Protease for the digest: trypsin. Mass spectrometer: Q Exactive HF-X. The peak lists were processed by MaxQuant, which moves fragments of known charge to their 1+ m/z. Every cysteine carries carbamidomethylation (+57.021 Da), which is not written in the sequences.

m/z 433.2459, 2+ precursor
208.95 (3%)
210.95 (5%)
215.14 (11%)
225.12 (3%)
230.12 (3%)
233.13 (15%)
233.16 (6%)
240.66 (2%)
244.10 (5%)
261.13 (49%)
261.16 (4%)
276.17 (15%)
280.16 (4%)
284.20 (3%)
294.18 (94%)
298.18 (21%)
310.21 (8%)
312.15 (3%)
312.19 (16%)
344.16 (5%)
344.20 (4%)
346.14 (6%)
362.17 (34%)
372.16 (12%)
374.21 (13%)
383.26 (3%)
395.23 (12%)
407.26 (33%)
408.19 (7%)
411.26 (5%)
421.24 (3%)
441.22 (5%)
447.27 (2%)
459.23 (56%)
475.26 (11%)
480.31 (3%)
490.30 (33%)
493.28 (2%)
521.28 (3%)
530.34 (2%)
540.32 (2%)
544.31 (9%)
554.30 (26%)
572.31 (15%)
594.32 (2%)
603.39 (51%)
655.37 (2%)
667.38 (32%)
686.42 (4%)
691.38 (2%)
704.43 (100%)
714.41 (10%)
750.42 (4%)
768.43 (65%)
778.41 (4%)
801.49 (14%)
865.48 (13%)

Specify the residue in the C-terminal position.
Lysine (K)

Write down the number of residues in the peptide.
It contains 7 residues.

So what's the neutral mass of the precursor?
The m/z less the proton mass (1.00728), all multiplied by 2, is 864.477 Da.

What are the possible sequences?
PTLM(ox)IFK
Confidence in the match: 0.99

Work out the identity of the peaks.
294.18 -> y2; 407.26 -> y3; 554.30 -> y4; 667.38 -> y5; 768.43 -> y6; 312.19 -> b3; 459.23 -> b4; 572.31 -> b5; 276.17 -> y2-H2O; 490.30 -> y4-CH4SO; 603.39 -> y5-CH4SO; 704.43 -> y6-CH4SO; 750.42 -> y6-H2O; 395.23 -> b4-CH4SO; 441.22 -> b4-H2O; 655.37 -> b6-CH4SO; 284.20 -> a3; 544.31 -> a5; 865.48 -> parent; 344.16 -> int TLM(ox)-H2O; 362.17 -> int TLM(ox); 374.21 -> int LM(ox)I; 408.19 -> int M(ox)IF; 475.26 -> int TLM(ox)I

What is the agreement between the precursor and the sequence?
The calculated value is m/z 433.2462, and the resulting error is -0.8 ppm.

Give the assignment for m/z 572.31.
m/z 572.31 is assigned as b5, that is, the first 5 residues (PTLMI), charge 1+.

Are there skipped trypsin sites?
Missed sites: 0.

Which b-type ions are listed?
b3, b4 and b5.